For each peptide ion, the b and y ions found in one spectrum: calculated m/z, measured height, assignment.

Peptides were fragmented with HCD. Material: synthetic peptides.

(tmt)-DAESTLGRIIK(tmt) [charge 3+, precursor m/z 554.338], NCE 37
245.1835: 2% [y2^2]
345.1971: 47% [b1]
376.2757: 100% [y1]
379.7761: 5% [y4^2]
408.2869: 7% [y5^2]
416.2343: 18% [b2]
464.8289: 9% [y6^2]
489.3598: 100% [y2]
515.3527: 8% [y7^2]
530.2852: 66% [b8^2]
545.2769: 55% [b3]
558.8687: 61% [y8^2]
586.8273: 16% [b9^2]
602.4438: 72% [y3]
623.3900: 13% [y9^2]
632.3089: 33% [b4]
643.3693: 18% [b10^2]
658.9086: 100% [y10^2]
733.3566: 77% [b5]
815.5665: 3% [y5]
846.4406: 19% [b6]
903.4621: 14% [b7]
1029.6982: 2% [y7]
1116.7302: 3% [y8]

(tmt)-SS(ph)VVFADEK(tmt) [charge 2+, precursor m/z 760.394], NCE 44
317.2022: 70% [b1]
376.2757: 68% [y1]
484.2006: 6% [b2]
505.3183: 100% [y2]
620.3453: 22% [y3]
682.3374: 7% [b4]
691.3824: 23% [y4]
838.4508: 22% [y5]
937.5192: 9% [y6]
1036.5876: 2% [y7]

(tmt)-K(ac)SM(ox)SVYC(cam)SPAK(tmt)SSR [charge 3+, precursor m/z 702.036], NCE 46
175.1190: 52% [y1]
200.6415: 3% [b1^2]
244.1575: 7% [b2^2]
262.1510: 17% [y2]
317.6752: 4% [b3^2]
349.1830: 21% [y3]
353.7241: 3% [y4^2]
361.1912: 3% [b4^2]
389.2426: 2% [y5^2]
400.2757: 100% [b1]
437.7690: 33% [y6^2]
481.2850: 16% [y7^2]
487.3078: 58% [b2]
561.3004: 10% [y8^2]
634.3431: 10% [b3]
642.8320: 12% [y9^2]
692.3662: 15% [y10^2]
706.4409: 3% [y4]
721.3752: 13% [b4]
735.8823: 5% [y11^2]
777.4780: 4% [y5]
820.4436: 5% [b5]
874.5308: 28% [y6]
961.5628: 16% [y7]
965.4944: 4% [b13^2]
1121.5935: 18% [y8]
1284.6567: 12% [y9]
1383.7252: 2% [y10]
1470.7572: 2% [y11]

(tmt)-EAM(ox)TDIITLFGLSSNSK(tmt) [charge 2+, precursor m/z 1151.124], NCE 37
359.2128: 93% [b1]
376.2757: 74% [y1]
430.2499: 80% [b2]
463.3078: 61% [y2]
577.3507: 41% [y3]
664.3827: 54% [y4]
751.4147: 85% [y5]
793.3599: 78% [b5]
864.4988: 26% [y6]
906.4440: 28% [b6]
921.5203: 100% [y7]
1019.5281: 26% [b7]
1068.5887: 83% [y8]
1120.5757: 9% [b8]
1181.6727: 39% [y9]
1282.7205: 54% [y10]
1395.8044: 17% [y11]
1508.8885: 20% [y12]

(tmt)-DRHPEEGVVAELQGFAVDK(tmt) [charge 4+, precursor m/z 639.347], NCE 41
251.1528: 1% [b2^2]
319.6822: 2% [b3^2]
331.2077: 3% [y4^2]
345.1971: 5% [b1]
376.2757: 63% [y1]
432.7299: 2% [b5^2]
491.3027: 49% [y2]
497.2512: 6% [b6^2]
501.2982: 4% [b2]
525.7619: 22% [b7^2]
575.2961: 56% [b8^2]
582.9706: 3% [b14^3]
590.3711: 32% [y3]
618.3453: 2% [y9^2]
624.8303: 56% [b9^2]
638.3572: 4% [b3]
660.3489: 51% [b10^2]
661.4082: 25% [y4]
724.8702: 100% [b11^2]
781.4122: 11% [b12^2]
808.4766: 4% [y5]
845.4415: 6% [b13^2]
864.4525: 3% [b5]
865.4981: 9% [y6]
873.9523: 6% [b14^2]
1149.5850: 4% [b8]
1448.7332: 2% [b11]

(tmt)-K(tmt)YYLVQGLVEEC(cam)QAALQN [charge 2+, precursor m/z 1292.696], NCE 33
133.0608: 1% [y1]
261.1194: 24% [y2]
374.2034: 11% [y3]
445.2405: 4% [y4]
516.2776: 5% [y5]
587.4281: 24% [b1]
644.3362: 2% [y6]
750.4915: 16% [b2]
761.9735: 63% [b9^2]
804.3669: 3% [y7]
826.4948: 56% [b10^2]
891.0161: 55% [b11^2]
913.5547: 27% [b3]
971.0314: 38% [b12^2]
1026.6388: 36% [b4]
1035.0607: 66% [b13^2]
1070.5792: 100% [b14^2]
1106.0978: 67% [b15^2]
1125.7073: 47% [b5]
1162.6399: 14% [b16^2]
1226.6692: 5% [b17^2]
1253.7659: 36% [b6]
1310.7872: 15% [b7]
1423.8713: 25% [b8]
1522.9397: 20% [b9]
1651.9823: 9% [b10]
1781.0249: 5% [b11]
1941.0555: 1% [b12]

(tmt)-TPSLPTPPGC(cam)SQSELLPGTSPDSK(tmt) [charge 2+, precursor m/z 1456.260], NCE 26
331.2179: 11% [b1]
463.3078: 44% [y2]
628.3867: 44% [b4]
675.3875: 22% [y4]
826.4872: 44% [b6]
1017.5414: 100% [y8]
1043.5199: 11% [y18^2]
1291.1545: 22% [y23^2]

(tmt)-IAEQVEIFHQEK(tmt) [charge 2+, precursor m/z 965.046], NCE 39
343.2543: 79% [b1]
376.2757: 62% [y1]
414.2914: 48% [b2]
505.3183: 45% [y2]
543.3340: 66% [b3]
633.3769: 64% [y3]
648.8611: 3% [b9^2]
671.3926: 78% [b4]
712.8904: 3% [b10^2]
770.4358: 97% [y4]
777.4117: 2% [b11^2]
899.5035: 100% [b6]
917.5042: 41% [y5]
1012.5876: 47% [b7]
1030.5883: 19% [y6]
1159.6560: 49% [b8]
1258.6993: 9% [y8]
1296.7150: 10% [b9]
1386.7579: 5% [y9]
1424.7736: 5% [b10]
1515.8004: 4% [y10]
1553.8162: 3% [b11]
1586.8376: 7% [y11]

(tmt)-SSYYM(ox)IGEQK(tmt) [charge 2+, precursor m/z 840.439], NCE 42
317.2022: 62% [b1]
376.2757: 44% [y1]
404.2343: 92% [b2]
504.3343: 47% [y2]
567.2976: 100% [b3]
633.3769: 15% [y3]
690.3984: 60% [y4]
730.3609: 92% [b4]
803.4824: 23% [y5]
877.3963: 6% [b5]